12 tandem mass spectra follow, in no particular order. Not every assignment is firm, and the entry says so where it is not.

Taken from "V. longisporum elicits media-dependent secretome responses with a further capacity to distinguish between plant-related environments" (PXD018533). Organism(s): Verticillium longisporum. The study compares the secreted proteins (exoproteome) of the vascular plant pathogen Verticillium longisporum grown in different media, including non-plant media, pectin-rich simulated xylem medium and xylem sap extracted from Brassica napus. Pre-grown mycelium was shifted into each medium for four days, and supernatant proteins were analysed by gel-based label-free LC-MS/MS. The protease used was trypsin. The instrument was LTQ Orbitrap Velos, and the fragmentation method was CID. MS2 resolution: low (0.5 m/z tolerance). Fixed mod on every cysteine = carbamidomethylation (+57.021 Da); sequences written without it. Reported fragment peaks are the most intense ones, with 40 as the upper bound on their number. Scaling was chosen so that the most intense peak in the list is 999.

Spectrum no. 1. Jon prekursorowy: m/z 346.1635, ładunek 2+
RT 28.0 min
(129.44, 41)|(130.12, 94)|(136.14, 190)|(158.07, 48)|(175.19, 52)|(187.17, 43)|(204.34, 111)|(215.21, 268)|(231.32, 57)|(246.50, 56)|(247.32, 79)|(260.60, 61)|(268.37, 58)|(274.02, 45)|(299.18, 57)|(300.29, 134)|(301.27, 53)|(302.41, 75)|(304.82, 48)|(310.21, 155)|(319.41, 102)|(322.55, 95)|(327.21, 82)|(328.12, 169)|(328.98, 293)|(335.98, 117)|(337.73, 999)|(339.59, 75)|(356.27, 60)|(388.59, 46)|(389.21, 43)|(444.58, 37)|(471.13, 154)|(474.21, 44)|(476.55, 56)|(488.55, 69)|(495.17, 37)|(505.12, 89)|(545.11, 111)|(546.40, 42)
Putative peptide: unknown
Measured neutral mass: 690.312 Da

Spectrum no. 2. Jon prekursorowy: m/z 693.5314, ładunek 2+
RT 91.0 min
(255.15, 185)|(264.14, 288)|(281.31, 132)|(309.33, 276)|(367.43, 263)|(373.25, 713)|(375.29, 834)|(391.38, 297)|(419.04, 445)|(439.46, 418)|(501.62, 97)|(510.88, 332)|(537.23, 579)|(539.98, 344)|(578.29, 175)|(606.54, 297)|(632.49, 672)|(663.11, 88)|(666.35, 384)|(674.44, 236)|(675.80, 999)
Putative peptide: unidentified
Measured neutral mass: 1385.048 Da

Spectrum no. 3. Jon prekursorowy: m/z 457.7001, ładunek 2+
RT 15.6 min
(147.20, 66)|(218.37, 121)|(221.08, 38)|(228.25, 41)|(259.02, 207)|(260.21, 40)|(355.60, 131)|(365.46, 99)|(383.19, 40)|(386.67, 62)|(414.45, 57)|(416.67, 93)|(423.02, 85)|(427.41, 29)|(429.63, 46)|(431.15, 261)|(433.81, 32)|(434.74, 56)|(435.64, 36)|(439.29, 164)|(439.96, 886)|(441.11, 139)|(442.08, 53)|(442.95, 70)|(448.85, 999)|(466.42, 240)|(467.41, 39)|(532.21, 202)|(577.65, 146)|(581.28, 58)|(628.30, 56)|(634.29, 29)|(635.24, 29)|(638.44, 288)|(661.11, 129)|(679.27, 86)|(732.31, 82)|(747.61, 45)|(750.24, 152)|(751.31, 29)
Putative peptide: EM(ox)GDTFAK - 98%
Modified residues: oxidation on M2 | Matched intensity: 52% | Measured neutral mass: 913.386 Da
Peak labels: 147.20 = y1+, 218.37 = y2+, 365.46 = y3+, 466.42 = y4+, 581.28 = y5+, 638.44 = y6+, 259.02 = b2-H2O+, 431.15 = b4-H2O+, 532.21 = b5-H2O+, 679.27 = b6-H2O+, 750.24 = b7-H2O+, 448.85 = parent-H2O++, 467.41 = y4+ isotope, 751.31 = b7-H2O+ isotope

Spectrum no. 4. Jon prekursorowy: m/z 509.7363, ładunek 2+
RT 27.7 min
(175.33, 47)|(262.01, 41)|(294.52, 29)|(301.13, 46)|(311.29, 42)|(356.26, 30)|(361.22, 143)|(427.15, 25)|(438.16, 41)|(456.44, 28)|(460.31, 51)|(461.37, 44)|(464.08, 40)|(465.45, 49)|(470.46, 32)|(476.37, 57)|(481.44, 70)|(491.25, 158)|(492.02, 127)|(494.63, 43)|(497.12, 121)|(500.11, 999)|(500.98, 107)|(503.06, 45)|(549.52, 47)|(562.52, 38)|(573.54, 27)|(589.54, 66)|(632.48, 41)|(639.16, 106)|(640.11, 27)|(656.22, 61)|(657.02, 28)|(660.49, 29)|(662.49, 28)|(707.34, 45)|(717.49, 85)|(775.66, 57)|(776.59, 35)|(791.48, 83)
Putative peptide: DRDRDADR - 75%
Measured neutral mass: 1017.458 Da
Peak labels: 175.33 = y1+, 361.22 = y3+, 476.37 = y4+, 632.48 = y5+

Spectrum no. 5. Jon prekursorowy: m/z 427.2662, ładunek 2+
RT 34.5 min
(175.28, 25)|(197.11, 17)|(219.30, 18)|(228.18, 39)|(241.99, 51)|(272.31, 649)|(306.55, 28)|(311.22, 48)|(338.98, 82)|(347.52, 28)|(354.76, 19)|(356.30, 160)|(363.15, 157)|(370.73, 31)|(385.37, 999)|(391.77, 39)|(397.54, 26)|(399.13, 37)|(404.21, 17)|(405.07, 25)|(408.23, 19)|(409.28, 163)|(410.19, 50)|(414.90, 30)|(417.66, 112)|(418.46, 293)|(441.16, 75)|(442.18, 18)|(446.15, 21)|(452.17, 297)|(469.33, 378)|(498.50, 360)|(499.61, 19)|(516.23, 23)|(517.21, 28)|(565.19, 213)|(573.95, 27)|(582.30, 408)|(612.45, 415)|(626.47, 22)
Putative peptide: LQNLLPR - 90%
Modified residues: none | Matched intensity: 68% | Measured neutral mass: 852.518 Da
Peak labels: 175.28 = y1+, 272.31 = y2+, 385.37 = y3+, 498.50 = y4+, 612.45 = y5+, 356.30 = b3+, 469.33 = b4+, 582.30 = b5+, 418.46 = parent-H2O++, 499.61 = y4+ isotope

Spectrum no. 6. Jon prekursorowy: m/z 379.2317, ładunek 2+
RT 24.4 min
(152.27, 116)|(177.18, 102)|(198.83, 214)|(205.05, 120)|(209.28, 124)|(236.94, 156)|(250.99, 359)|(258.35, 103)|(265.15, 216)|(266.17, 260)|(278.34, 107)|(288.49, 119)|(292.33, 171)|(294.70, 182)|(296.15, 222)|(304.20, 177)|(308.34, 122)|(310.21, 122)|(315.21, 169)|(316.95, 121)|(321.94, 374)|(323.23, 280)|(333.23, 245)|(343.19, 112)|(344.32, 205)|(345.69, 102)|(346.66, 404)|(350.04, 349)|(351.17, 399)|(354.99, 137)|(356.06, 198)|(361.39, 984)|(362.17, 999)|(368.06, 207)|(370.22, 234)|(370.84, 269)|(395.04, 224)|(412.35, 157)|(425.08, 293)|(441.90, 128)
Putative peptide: unassigned
Measured neutral mass: 756.449 Da

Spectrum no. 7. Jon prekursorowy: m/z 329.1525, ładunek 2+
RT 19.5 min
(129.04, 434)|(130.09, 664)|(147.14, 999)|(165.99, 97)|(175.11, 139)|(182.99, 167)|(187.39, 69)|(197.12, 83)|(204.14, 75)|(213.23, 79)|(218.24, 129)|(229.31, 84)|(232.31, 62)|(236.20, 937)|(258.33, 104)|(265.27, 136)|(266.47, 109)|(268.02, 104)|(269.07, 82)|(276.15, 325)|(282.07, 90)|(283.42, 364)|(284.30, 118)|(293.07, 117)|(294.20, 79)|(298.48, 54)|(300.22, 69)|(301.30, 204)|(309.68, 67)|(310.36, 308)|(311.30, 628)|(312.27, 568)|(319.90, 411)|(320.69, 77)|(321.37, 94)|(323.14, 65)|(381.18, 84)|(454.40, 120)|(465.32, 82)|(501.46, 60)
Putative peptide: no peptide assigned
Measured neutral mass: 656.290 Da

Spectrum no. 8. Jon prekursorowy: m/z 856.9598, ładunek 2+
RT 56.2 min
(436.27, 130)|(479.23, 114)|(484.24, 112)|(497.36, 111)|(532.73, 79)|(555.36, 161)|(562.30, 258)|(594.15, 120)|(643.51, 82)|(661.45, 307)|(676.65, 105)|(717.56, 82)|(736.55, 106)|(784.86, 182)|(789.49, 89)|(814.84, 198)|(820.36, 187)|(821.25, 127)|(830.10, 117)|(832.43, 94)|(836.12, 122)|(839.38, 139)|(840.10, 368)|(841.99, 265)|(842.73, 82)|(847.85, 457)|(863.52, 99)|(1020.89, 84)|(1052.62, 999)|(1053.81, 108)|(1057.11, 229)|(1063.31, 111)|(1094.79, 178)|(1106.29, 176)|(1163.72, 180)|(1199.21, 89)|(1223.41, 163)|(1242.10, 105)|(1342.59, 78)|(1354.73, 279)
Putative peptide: unknown
Measured neutral mass: 1711.905 Da

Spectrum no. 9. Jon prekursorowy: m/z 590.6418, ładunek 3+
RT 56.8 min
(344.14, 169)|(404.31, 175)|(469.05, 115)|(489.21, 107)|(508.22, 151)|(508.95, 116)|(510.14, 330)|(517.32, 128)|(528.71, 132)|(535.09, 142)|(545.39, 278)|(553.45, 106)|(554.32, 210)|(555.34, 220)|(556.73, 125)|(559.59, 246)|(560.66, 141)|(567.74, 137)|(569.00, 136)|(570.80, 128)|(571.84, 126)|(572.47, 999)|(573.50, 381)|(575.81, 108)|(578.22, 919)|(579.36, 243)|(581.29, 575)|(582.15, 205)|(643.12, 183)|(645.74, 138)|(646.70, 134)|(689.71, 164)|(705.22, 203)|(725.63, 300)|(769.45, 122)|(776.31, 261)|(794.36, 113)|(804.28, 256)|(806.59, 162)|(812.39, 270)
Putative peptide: no peptide assigned
Measured neutral mass: 1768.904 Da

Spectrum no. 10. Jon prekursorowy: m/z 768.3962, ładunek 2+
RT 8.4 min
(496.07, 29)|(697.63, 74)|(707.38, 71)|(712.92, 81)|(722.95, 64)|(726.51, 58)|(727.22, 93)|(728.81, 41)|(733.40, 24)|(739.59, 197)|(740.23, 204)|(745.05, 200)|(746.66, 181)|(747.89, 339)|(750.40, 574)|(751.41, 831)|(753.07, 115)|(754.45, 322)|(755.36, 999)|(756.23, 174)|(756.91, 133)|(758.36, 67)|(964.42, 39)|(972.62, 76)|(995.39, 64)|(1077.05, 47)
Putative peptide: no confident match
Measured neutral mass: 1534.778 Da

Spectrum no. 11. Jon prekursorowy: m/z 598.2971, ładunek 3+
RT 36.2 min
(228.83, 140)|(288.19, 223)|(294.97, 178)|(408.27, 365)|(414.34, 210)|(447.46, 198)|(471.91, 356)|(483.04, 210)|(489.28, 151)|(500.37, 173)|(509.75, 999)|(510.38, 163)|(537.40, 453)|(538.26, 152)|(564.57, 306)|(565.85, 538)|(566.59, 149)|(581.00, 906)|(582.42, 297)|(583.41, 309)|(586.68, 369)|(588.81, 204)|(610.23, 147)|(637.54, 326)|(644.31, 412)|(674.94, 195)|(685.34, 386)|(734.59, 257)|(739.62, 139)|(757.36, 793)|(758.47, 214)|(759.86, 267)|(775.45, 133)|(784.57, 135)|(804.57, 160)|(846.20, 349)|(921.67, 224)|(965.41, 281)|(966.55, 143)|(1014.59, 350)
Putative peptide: unidentified
Measured neutral mass: 1791.869 Da

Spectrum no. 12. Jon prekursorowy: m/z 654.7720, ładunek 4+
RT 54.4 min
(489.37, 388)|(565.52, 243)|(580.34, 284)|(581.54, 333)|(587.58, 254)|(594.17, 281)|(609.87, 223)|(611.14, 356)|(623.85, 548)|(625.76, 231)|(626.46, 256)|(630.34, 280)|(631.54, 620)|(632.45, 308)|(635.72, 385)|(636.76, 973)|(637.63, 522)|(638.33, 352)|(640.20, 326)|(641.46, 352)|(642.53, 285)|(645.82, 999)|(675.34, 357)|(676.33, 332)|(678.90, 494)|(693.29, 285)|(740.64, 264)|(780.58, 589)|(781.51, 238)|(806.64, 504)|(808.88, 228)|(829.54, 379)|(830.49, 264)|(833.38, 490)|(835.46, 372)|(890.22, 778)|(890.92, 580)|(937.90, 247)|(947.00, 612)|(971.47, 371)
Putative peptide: none found
Measured neutral mass: 2615.059 Da